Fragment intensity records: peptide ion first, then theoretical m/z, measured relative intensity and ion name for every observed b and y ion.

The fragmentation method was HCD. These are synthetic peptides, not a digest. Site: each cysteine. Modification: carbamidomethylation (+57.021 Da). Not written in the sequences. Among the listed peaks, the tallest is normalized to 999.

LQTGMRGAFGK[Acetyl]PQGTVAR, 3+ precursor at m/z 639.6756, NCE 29
175.119 = 60 (y1), 242.150 = 190 (b2), 343.198 = 20 (b3), 364.706 = 569 (y7++), 446.272 = 20 (y4), 449.759 = 20 (y8++),
503.294 = 240 (y5), 595.311 = 10 (b11++), 631.352 = 130 (y6), 687.361 = 10 (b6), 728.405 = 999 (y7), 787.915 = 150 (y15++),
815.419 = 30 (b8), 838.438 = 899 (y16++), 902.468 = 70 (y17++), 955.532 = 30 (y9), 962.488 = 20 (b9), 1019.509 = 100 (b10),
1189.615 = 170 (b11)

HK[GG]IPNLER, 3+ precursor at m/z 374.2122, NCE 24
175.119 = 190 (y1), 190.606 = 40 (b2++), 209.126 = 60 (y3++), 247.148 = 110 (b3++), 295.674 = 110 (b4++), 304.162 = 649 (y2),
314.674 = 569 (y5++), 352.696 = 80 (b5++), 380.204 = 140 (b2), 409.238 = 40 (b6++), 417.246 = 999 (y3), 493.288 = 430 (b3),
531.289 = 529 (y4), 628.341 = 529 (y5), 704.384 = 70 (b5), 741.425 = 110 (y6)

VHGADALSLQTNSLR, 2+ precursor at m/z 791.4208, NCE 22
175.119 = 28 (y1), 237.135 = 915 (b2), 294.156 = 141 (b3), 365.193 = 141 (b4), 480.220 = 267 (b5), 551.257 = 225 (b6),
590.326 = 197 (y5), 664.341 = 408 (b7), 718.384 = 225 (y6), 741.887 = 760 (y14++), 751.373 = 169 (b8), 831.468 = 169 (y7),
864.457 = 197 (b9), 918.500 = 676 (y8), 992.516 = 113 (b10), 1031.584 = 183 (y9), 1102.621 = 253 (y10), 1207.607 = 42 (b12),
1217.648 = 197 (y11), 1345.707 = 999 (y13)

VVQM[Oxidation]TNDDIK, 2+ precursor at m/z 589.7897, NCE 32
147.113 = 448 (y1), 199.144 = 712 (b2), 260.197 = 930 (y2), 327.203 = 310 (b3), 375.224 = 207 (y3), 474.238 = 80 (b4),
490.251 = 172 (y4), 490.721 = 586 (y8++), 540.255 = 241 (y9++), 604.294 = 368 (y5), 705.341 = 964 (y6), 852.377 = 999 (y7),
919.383 = 57 (b8), 980.435 = 896 (y8), 1079.504 = 126 (y9)